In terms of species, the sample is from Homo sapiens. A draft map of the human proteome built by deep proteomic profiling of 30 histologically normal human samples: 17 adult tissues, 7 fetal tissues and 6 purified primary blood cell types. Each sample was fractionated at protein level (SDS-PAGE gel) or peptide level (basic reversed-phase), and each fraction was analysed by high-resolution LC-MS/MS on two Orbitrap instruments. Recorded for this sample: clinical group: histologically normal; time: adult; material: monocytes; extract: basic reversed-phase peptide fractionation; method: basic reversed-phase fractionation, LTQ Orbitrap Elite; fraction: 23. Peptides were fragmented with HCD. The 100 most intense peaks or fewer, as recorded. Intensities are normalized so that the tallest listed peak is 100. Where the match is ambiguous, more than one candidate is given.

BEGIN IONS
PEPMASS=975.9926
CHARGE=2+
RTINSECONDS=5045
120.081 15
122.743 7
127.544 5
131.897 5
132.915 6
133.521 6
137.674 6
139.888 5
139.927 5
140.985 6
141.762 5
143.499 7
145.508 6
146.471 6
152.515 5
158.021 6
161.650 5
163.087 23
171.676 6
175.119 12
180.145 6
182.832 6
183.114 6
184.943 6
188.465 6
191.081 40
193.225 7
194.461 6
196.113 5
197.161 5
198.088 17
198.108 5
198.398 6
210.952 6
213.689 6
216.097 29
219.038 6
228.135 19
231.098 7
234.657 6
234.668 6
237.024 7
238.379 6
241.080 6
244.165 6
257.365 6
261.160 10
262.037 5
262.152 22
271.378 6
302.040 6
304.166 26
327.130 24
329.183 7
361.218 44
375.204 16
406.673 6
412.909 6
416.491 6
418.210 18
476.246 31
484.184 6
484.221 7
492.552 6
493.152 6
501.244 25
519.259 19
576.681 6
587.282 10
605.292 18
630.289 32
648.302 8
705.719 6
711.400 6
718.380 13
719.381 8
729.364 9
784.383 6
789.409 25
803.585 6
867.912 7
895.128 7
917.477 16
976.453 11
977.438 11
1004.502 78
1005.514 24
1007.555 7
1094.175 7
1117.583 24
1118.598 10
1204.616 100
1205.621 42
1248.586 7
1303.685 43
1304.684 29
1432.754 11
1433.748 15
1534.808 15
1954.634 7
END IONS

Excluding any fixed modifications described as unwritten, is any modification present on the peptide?
Yes. Reportable: carbamylation on the N-terminus.

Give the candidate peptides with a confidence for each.
  (carb)-FLNTEVSLSQALEDVSR (prob. 0.99)

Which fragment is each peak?
y(11) at 1204.616; y(9) at 1004.502; y(3) at 361.218; y(12) at 1303.685; y(11) 13C at 1205.621; b(1) at 191.081; b(5)-18 at 630.289; y(4) at 476.246; y(12) 13C at 1304.684; internal NT at 216.097; b(2) at 304.166; b(4)-18 at 501.244; y(7) at 789.409; y(10) at 1117.583; a(1) at 163.087; y(2) at 262.152; b(4) at 519.259; internal LN at 228.135; y(5) at 605.292; b(3) at 418.210; internal NT-18 at 198.088; y(8) at 917.477; immonium F at 120.081; y(13) 13C at 1433.748; y(6) at 718.380; y(1) at 175.119; y(13) at 1432.754; y(5)-18 at 587.282; b(6)-18 at 729.364; y(6) 13C at 719.381; b(5) at 648.302; internal LNT at 329.183; internal TE at 231.098